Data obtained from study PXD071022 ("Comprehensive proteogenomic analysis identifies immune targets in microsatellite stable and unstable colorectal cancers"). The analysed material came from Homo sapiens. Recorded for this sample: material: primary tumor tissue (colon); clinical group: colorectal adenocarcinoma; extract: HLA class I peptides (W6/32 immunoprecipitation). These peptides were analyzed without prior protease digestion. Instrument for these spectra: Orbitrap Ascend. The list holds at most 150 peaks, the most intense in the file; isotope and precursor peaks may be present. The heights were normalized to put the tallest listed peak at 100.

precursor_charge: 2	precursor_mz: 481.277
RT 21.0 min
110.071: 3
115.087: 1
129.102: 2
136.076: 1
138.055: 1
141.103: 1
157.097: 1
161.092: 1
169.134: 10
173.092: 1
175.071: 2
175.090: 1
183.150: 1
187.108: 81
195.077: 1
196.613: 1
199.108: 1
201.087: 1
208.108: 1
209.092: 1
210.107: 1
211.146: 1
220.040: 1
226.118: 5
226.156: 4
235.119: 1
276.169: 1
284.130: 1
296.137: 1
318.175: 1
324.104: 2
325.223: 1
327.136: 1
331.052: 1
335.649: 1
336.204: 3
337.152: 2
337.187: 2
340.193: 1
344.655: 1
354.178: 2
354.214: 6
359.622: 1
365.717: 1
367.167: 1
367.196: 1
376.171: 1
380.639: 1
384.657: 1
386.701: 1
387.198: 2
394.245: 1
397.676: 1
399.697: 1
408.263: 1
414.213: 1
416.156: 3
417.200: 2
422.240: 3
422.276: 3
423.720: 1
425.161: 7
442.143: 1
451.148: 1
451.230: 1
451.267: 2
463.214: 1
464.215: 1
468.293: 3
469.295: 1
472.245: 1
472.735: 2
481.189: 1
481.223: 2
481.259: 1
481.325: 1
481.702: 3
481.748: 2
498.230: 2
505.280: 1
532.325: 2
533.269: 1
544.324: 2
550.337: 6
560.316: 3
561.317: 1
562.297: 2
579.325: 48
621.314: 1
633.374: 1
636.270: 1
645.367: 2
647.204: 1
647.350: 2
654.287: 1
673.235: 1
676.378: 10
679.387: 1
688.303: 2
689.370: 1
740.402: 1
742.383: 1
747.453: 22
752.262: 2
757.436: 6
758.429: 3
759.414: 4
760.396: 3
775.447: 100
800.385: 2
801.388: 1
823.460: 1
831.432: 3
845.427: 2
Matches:
- KPQPQPVPA	almost certain
Modifications: none | Molecular formula: C44H72N12O12 | Monoisotopic mass: 960.5393 Da | Explained intensity: 68% | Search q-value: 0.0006 | Protein match: Lipoma-preferred partner (LPP, Q93052) | Protein positions: 200-208 | Organism: Homo sapiens | Measured neutral mass: 960.539 Da
Peaks accounted for:
* 187.108 = y2
* 226.118 = int(PQ)
* 226.156 = b2
* 336.204 = b3-H2O
* 337.187 = b3-NH3
* 354.178 = int(QPQ)
* 354.214 = b3
* 422.240 = int(PQPV)
* 451.230 = int(PQPQ)
* 451.267 = b4
* 562.297 = b5-NH3
* 579.325 = b5
* 647.350 = int(PQPQPV)
* 676.378 = b6
* 747.453 = a7
* 757.436 = b7-H2O
* 775.447 = b7